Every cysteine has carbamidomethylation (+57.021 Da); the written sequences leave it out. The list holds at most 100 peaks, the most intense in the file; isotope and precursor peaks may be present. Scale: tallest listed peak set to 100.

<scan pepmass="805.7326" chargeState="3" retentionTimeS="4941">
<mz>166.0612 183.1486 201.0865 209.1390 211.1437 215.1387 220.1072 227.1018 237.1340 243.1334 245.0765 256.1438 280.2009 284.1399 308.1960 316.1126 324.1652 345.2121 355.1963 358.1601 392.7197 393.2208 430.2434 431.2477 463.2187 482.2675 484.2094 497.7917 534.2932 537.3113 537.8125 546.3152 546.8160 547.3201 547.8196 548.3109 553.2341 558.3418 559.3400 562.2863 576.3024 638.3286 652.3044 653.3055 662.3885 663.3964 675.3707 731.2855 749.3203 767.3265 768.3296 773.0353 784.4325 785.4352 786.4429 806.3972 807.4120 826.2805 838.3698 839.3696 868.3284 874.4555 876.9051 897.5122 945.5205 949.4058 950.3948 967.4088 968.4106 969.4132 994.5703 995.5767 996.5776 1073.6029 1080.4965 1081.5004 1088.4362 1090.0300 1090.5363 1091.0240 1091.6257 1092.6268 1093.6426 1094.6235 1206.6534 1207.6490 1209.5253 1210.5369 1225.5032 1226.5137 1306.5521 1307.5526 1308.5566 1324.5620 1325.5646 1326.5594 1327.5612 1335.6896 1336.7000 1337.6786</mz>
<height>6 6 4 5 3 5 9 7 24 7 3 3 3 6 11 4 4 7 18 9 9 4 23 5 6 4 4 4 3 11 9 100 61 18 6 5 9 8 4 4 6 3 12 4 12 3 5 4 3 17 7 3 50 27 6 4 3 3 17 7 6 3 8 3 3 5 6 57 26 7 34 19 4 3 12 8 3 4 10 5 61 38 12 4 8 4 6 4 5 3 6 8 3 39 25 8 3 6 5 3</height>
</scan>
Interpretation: VHSNDVDAEIEDPPIPEKPWK (confidence 99%)
Elemental formula: C108H163N27O36
Theoretical neutral mass: 2414.1754 Da
Precursor error: +0.2 ppm
Species: Homo sapiens
Observed mass: 2414.176 Da
Ion assignments: {"430.2434": "y3", "558.3418": "y4", "784.4325": "y6", "392.7197": "y6 2+", "897.5122": "y7", "994.5703": "y8", "497.7917": "y8 2+", "1091.6257": "y9", "546.3152": "y9 2+", "1206.6534": "y10", "1335.6896": "y11", "1090.0300": "y19 2+", "237.1340": "b2", "324.1652": "b3", "553.2341": "b5", "652.3044": "b6", "767.3265": "b7", "838.3698": "b8", "967.4088": "b9", "484.2094": "b9 2+", "1080.4965": "b10", "1209.5253": "b11", "1324.5620": "b12", "1073.6029": "y9-H2O", "537.3113": "y9-H2O 2+", "749.3203": "b7-H2O", "949.4058": "b9-H2O", "1306.5521": "b12-H2O", "209.1390": "a2", "183.1486": "int PI-CO", "201.0865": "int AE", "211.1437": "int PI", "215.1387": "int EI-CO", "227.1018": "int PE", "243.1334": "int EI", "245.0765": "int ED", "256.1438": "int PW-CO", "284.1399": "int PW", "308.1960": "int PPI", "316.1126": "int DAE", "355.1963": "int PEK", "358.1601": "int IED", "534.2932": "int PPIPE", "638.3286": "int PEKPW", "662.3885": "int PPIPEK", "393.2208": "y6 2+ M+1", "431.2477": "y3 M+1", "537.8125": "y9-H2O 2+ M+1", "546.8160": "y9 2+ M+1", "547.3201": "y9 2+ M+2", "547.8196": "y9 2+ M+3", "559.3400": "y4 M+1", "653.3055": "b6 M+1", "663.3964": "int PPIPEK M+1", "768.3296": "b7 M+1", "785.4352": "y6 M+1", "786.4429": "y6 M+2", "839.3696": "b8 M+1", "968.4106": "b9 M+1", "969.4132": "b9 M+2", "995.5767": "y8 M+1", "996.5776": "y8 M+2", "1081.5004": "b10 M+1", "1092.6268": "y9 M+1", "1207.6490": "y10 M+1", "1210.5369": "b11 M+1", "1307.5526": "b12-H2O M+1", "1308.5566": "b12-H2O M+2", "1325.5646": "b12 M+1", "1326.5594": "b12 M+2", "1327.5612": "b12 M+3", "1336.7000": "y11 M+1"}

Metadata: The sample was prepared from Homo sapiens. Precursor fragmentation: HCD.